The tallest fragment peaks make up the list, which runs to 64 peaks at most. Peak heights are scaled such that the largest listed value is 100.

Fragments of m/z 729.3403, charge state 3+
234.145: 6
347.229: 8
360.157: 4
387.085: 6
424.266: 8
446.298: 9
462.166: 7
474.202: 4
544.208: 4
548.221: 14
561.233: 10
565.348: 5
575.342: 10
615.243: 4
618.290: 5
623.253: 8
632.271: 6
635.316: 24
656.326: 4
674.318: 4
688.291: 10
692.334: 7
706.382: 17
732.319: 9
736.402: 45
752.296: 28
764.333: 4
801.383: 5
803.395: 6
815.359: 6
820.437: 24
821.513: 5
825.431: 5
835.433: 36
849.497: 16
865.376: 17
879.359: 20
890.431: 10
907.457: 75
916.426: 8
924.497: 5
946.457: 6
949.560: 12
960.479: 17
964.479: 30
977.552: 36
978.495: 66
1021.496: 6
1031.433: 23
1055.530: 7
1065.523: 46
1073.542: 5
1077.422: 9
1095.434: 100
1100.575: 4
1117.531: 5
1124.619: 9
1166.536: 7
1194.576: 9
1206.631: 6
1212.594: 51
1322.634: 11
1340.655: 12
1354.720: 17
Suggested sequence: SEM[Oxidation]KMEIDDLASNMEVISK (prob. 60%) or SEMKM[Oxidation]EIDDLASNMEVISK (prob. 35%)
Positional isomers that this scan does not fully resolve.
Protein: Myosin-1 (Myh1, Q5SX40) | Protein positions: 1229-1247 | Precursor neutral mass: 2184.999 Da
Fragment annotation, assuming the first:
mz,ion
234.15,y2
347.23,y3
446.30,y4
575.34,y5
706.38,y6
907.46,y8
978.50,y9
623.25,b5
752.30,b6
865.38,b7
1095.43,b9
548.22,b9^2
803.40,y7-NH3
890.43,y8-NH3
960.48,y9-H2O
474.20,b4-H2O
801.38,b7-CH4SO
1031.43,b9-CH4SO
1077.42,b9-H2O
360.16,internal MEV
462.17,internal SNME

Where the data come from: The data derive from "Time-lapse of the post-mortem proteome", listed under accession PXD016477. Sample species: Mus musculus. The sample: strain: CBB6F1; material: mandible (dentary); genotype: wild type; treatment: post-mortem at 21 °C; time: 24 h post-mortem. Protease: trypsin. Acquisition was done on Q Exactive.